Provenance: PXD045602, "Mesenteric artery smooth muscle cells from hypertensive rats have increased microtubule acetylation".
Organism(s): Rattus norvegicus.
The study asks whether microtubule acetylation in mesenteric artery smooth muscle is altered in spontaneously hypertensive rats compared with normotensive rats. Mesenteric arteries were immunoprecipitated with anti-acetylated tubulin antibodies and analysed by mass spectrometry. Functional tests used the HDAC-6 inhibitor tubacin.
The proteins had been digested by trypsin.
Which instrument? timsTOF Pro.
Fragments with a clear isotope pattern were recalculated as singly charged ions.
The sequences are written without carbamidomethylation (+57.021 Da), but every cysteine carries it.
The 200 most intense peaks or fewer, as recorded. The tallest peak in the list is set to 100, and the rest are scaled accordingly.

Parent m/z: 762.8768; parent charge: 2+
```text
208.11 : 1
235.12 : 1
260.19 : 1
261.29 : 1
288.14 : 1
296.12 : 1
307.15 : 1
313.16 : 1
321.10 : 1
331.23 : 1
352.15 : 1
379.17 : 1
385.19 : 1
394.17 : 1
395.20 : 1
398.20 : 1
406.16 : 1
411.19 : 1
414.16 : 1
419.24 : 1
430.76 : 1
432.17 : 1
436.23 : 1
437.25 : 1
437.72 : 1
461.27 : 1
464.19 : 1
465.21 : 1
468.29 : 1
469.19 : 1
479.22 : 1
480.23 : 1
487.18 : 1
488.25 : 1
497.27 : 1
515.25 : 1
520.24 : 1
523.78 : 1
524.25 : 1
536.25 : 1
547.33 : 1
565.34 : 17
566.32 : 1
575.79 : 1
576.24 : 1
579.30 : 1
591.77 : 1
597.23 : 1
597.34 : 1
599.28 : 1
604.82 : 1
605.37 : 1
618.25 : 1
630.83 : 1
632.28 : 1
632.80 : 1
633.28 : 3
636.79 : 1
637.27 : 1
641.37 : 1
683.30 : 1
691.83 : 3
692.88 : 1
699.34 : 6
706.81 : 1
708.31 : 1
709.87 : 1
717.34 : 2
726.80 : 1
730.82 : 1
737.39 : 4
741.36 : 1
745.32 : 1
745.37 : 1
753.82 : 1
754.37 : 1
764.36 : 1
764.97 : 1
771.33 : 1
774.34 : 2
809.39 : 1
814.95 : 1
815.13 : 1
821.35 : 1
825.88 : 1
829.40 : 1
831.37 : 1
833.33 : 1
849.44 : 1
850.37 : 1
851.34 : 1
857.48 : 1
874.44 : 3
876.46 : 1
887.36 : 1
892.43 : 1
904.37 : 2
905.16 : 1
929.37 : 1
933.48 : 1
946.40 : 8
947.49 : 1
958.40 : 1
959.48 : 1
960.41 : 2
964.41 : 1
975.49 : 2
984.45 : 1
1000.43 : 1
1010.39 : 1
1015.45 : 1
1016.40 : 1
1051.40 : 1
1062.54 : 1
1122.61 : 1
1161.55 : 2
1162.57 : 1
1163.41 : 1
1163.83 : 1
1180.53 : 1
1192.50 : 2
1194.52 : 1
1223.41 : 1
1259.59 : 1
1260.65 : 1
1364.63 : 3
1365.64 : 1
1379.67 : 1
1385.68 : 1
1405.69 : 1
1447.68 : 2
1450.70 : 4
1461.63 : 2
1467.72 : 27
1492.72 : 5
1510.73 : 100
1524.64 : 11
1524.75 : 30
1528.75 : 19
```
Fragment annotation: {"260.19": "y2", "331.23": "y3", "468.29": "y4", "565.34": "y5", "737.39": "y7", "874.44": "y8", "437.72": "y8++", "975.49": "y9", "488.25": "y9++", "523.78": "y10++", "1161.55": "y11", "1260.65": "y12", "630.83": "y12++", "479.22": "b4", "960.41": "b9", "1194.52": "b11", "633.28": "b12++", "520.24": "b10-H2O++", "754.37": "precursor-NH3++", "1524.75": "precursor"}
Rank 1: (+27.99)-HVVDATHGDPHALK
Match probability: 35%
Not ruled out: none of these [65%]
Observed mass: 1523.739 Da